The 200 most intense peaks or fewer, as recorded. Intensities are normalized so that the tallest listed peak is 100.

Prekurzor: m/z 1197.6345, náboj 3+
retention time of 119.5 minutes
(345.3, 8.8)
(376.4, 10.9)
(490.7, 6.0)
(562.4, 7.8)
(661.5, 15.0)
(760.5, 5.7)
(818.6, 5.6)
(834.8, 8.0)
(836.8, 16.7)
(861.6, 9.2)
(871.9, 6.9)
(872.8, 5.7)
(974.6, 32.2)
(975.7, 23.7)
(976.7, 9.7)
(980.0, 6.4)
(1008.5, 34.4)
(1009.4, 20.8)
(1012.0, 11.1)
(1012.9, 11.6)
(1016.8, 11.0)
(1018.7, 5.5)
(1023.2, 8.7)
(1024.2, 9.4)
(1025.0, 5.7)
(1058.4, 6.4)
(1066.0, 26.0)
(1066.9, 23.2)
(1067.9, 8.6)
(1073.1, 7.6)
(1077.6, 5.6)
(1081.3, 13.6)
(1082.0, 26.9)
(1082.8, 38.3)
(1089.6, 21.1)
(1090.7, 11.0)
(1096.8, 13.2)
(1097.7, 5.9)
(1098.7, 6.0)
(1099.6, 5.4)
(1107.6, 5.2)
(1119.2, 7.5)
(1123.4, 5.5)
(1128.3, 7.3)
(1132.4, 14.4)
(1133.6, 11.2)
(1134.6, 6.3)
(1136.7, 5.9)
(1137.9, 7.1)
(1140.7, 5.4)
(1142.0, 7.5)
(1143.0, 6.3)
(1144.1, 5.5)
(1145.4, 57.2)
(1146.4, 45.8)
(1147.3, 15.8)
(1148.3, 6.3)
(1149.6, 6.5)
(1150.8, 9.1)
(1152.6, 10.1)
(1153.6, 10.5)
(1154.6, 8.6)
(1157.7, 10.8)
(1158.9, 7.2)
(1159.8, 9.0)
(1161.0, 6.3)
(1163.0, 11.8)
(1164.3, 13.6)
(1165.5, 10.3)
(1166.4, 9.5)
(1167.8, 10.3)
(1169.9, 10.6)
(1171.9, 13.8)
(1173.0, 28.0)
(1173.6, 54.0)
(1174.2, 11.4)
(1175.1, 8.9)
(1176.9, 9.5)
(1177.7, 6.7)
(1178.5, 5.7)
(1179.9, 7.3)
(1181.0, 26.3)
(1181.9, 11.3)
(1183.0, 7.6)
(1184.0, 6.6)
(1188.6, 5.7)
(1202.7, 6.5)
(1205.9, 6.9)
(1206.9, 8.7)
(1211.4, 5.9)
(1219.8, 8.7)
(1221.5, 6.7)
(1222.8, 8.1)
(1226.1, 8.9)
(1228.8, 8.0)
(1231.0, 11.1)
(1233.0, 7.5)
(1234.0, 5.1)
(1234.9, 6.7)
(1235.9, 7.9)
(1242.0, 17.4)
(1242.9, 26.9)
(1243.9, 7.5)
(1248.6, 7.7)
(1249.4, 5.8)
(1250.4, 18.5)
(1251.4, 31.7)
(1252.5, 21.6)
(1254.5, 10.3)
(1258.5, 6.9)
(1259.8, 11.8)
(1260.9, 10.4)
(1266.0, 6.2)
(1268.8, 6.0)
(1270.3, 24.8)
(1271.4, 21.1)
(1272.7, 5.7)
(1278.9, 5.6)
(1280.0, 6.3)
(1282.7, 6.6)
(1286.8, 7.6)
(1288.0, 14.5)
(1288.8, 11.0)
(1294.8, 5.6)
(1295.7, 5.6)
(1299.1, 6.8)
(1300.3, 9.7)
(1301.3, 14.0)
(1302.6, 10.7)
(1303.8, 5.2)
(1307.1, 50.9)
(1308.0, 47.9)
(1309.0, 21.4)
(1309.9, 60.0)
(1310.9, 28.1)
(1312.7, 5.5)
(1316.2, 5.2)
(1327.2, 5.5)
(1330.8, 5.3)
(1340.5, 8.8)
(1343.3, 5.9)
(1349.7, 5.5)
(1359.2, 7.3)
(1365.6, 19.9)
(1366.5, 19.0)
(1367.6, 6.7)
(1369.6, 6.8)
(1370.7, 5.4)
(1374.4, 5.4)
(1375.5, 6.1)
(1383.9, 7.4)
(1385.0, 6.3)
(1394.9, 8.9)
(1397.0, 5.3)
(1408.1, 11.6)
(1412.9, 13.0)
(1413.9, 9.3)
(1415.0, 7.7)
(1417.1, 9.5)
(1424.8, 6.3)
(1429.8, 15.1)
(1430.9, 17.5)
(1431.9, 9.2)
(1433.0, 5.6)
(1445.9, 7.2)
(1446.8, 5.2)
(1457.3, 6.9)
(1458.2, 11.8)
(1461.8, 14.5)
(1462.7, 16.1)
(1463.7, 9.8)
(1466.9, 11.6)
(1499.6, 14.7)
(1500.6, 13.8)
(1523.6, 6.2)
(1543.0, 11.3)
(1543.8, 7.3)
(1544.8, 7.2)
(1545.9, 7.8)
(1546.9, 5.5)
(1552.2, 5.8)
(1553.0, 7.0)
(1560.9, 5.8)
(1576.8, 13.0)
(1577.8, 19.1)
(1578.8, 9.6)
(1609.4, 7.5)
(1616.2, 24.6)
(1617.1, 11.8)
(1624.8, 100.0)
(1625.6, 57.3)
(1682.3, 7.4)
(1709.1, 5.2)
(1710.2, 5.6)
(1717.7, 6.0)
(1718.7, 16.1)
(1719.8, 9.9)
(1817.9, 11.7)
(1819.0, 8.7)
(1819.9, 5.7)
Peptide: [TMT6plex]-NYSPYYN[Deamidated]TIDDLK[TMT6plex]DQIVDLTVGNNK[TMT6plex] [favoured, 70%]; or [TMT6plex]-N[Deamidated]YSPYYNTIDDLK[TMT6plex]DQIVDLTVGNNK[TMT6plex] [outside chance, 20%]
The peaks do not settle the modification site.
Protein match: Keratin, type I cytoskeletal 9 (KRT9, P35527); Protein's organism: Homo sapiens
Peak assignments under the best match: y24++ (1624.8), b15++ (1145.4), y14++ (1008.5), y7 (974.6), b17++ (1251.4), y15++ (1066.0), y7 isotope (975.7), y8 (1089.6), b10 isotope (1462.7), y11 (1429.8), y4 (661.5), y22++ (1499.6), b10 (1461.8), y19++ (1288.0), b7 (1132.4), b11 (1576.8), b7 isotope (1133.6), y8 isotope (1090.7), y1 (376.4), b18-H2O++ (1300.3), b13++ (1024.2), y6 (861.6), y9 (1188.6), y5 (760.5)

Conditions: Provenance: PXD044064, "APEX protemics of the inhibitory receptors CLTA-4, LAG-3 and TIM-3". Sample from Mus musculus. Conditions of this sample: strain: CL4 TCR transgenic BALB/c; material: CD8+ cytotoxic T cells; medium: IL-2 medium; extract: streptavidin pull-down of APEX2 biotinylated proteins. The enzyme used for digestion was trypsin. The peptide ions were fragmented by CID; the mass spectrometer was Orbitrap Fusion. Expect fragment mass errors of up to 0.5 m/z.